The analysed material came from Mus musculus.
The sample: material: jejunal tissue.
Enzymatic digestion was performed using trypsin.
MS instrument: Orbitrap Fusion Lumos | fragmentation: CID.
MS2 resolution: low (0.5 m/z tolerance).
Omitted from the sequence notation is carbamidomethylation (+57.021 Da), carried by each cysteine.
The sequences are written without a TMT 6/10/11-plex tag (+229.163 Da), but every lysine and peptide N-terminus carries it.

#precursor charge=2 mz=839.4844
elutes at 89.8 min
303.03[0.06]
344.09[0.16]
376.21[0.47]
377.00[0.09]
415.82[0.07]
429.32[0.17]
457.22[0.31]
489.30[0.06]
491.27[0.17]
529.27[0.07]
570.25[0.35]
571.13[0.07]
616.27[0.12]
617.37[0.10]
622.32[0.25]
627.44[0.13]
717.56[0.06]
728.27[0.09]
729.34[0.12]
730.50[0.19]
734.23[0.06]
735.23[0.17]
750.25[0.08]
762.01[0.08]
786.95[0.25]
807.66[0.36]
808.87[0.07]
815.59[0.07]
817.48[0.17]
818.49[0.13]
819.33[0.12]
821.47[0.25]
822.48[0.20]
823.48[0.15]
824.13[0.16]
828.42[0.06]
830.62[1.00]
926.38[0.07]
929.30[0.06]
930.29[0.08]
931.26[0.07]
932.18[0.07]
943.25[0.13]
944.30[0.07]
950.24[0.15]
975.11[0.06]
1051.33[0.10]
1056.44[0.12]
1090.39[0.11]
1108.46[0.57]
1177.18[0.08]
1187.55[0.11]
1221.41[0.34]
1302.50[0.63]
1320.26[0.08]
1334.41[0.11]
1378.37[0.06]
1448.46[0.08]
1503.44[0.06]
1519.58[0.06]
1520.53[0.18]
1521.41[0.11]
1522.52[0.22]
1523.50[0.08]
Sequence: NILGTNTIMDK
Confidence: 99%
Could also be: none close
Molecular formula: C67[13C]8H130N16[15N]2O22S; Precursor mass error: +0.3 ppm; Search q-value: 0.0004; Protein match: Heterogeneous nuclear ribonucleoprotein U (Hnrnpu, Q8VEK3); Taxon: Mus musculus; Measured neutral mass: 1676.954 Da; Termini: one end was not made by the enzyme
Peak assignments:
303.03[0.06] ?
344.09[0.16] b1
376.21[0.47] y1
377.00[0.09] ?
415.82[0.07] ?
429.32[0.17] a2
457.22[0.31] b2
489.30[0.06] ?
491.27[0.17] y2
529.27[0.07] ?
570.25[0.35] b3
571.13[0.07] b3 isotope
616.27[0.12] ?
617.37[0.10] ?
622.32[0.25] y3
627.44[0.13] b4
717.56[0.06] ?
728.27[0.09] b5
729.34[0.12] ?
730.50[0.19] ?
734.23[0.06] ?
735.23[0.17] y4
750.25[0.08] ?
762.01[0.08] ?
786.95[0.25] ?
807.66[0.36] ?
808.87[0.07] ?
815.59[0.07] ?
817.48[0.17] ?
818.49[0.13] ?
819.33[0.12] ?
821.47[0.25] ?
822.48[0.20] ?
823.48[0.15] ?
824.13[0.16] ?
828.42[0.06] ?
830.62[1.00] precursor-H2O²⁺
926.38[0.07] b7-NH3
929.30[0.06] ?
930.29[0.08] ?
931.26[0.07] ?
932.18[0.07] ?
943.25[0.13] b7
944.30[0.07] b7 isotope
950.24[0.15] y6
975.11[0.06] ?
1051.33[0.10] y7
1056.44[0.12] b8
1090.39[0.11] y8-H2O
1108.46[0.57] y8
1177.18[0.08] ?
1187.55[0.11] b9
1221.41[0.34] y9
1302.50[0.63] b10
1320.26[0.08] ?
1334.41[0.11] y10
1378.37[0.06] ?
1448.46[0.08] ?
1503.44[0.06] ?
1519.58[0.06] ?
1520.53[0.18] ?
1521.41[0.11] ?
1522.52[0.22] ?
1523.50[0.08] ?